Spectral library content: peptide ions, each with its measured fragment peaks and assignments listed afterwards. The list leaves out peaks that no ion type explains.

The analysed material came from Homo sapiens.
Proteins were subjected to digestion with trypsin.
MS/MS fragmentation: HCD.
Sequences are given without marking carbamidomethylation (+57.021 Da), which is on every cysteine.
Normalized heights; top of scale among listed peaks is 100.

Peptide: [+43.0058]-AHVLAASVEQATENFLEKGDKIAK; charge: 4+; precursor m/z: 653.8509
675.355 <100> (b7-18), 535.297 <93> (b5), 351.176 <89> (b3), 129.102 <82> (y1-18), 464.260 <75> (b4)
201.123 <75> (y2-17), 606.334 <73> (b6), 252.108 <58> (b2), 693.365 <56> (b7), 782.421 <48> (y14(2+))
746.901 <42> (y13(2+)), 774.424 <37> (b8-18), 229.118 <36> (internal VE), 218.149 <36> (y2), 240.097 <33> (internal EQ-18)
147.113 <31> (y1), 631.376 <30> (y6), 759.472 <28> (y7), 888.512 <27> (y8), 837.937 <26> (y15-17(2+))
631.856 <23> (y11(2+)), 1001.596 <22> (y9), 696.375 <21> (y12(2+)), 846.449 <21> (y15(2+)), 837.443 <20> (y15-18(2+))
459.328 <20> (y4), 773.413 <18> (y14-18(2+)), 910.972 <18> (y16(2+)), 1262.707 <18> (y11), 331.233 <16> (y3)
901.967 <16> (y16-18(2+)), 258.108 <16> (internal EQ), 387.715 <15> (b8-18(2+)), 1492.804 <14> (y13), 1148.663 <12> (y10)
130.086 <12> (y1-17), 921.477 <11> (b9), 231.097 <11> (internal TE), 155.081 <10> (internal AT-18), 687.375 <9> (y12-18(2+))
173.091 <9> (internal AT), 345.139 <9> (internal TEN), 574.836 <8> (y10(2+)), 338.182 <8> (b7-18(2+)), 870.505 <8> (y8-18)
How sure: 99%